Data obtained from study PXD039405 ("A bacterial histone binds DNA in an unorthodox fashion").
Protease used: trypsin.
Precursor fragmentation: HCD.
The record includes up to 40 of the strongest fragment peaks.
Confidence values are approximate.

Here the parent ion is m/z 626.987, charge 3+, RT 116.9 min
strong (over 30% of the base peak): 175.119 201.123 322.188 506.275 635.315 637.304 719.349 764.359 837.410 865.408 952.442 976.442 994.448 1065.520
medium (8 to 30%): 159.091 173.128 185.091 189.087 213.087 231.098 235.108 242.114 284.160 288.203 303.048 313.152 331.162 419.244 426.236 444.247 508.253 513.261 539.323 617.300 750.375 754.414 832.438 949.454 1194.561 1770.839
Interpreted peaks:
173.13  internal-SI-28
175.12  y1
201.12  internal-SI
213.09  internal-ET-18
231.10  internal-ET
288.20  y2
331.16  internal-GTTA
419.24  y3
426.24  b5-18
444.25  b5
506.28  y4
539.32  b6-18
617.30  y5-18
635.32  y5
754.41  b8-18
764.36  y6
865.41  y7
976.44  y8-18
994.45  y8
1194.56  y10
Interpretation: IGTTAIQSIETEESMIR (0.99)
Molecular formula: C78H135N21O30S
Calculated monoisotopic mass: 1877.9404 Da
Share of listed intensity explained: 58%
Source protein: Protein-tyrosine phosphatase 2 (Bd1204, Q6MNP0)
Residues whose order the peaks leave open: I1-A5, I6-Q7, S8-I9